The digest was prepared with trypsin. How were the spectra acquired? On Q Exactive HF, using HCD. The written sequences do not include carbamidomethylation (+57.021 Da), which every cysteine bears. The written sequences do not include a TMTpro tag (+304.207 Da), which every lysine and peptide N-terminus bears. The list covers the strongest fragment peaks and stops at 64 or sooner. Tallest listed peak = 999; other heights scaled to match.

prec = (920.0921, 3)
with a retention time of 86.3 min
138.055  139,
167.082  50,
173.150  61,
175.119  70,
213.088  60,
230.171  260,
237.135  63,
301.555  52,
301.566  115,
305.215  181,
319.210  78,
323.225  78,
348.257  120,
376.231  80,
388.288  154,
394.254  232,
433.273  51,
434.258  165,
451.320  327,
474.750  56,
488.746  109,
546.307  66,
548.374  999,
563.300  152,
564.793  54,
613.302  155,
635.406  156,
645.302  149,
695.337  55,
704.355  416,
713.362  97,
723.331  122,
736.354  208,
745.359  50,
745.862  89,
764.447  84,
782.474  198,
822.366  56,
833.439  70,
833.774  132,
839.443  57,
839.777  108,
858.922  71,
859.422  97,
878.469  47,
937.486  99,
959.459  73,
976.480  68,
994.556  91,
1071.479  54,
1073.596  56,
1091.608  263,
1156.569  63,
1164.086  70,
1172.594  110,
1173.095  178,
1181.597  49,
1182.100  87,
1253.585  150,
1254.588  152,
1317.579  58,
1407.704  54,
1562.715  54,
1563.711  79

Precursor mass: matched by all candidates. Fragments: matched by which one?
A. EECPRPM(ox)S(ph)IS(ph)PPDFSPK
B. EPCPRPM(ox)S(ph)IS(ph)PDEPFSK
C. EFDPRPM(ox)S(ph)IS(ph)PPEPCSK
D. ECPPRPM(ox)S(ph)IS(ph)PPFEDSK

The answer is A, EECPRPM(ox)S(ph)IS(ph)PPDFSPK. For the b and y ions, the match counts are 12 for A, 3 for B, 2 for C and 2 for D.

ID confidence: high, 99%
Peak assignments: intact tag 305.215; b_1 434.258; y_1 451.320; b_5(2+) 488.746; y_7(2+) 546.307; y_2 548.374; b_2 563.300; y_3 635.406; b_8-98(2+) 645.302; a_3 695.337; b_3 723.331; y_4 782.474; b_5-17 959.459; b_5 976.480; y_6 994.556; y_7-18 1073.596; y_7 1091.608; b_7-64 1156.569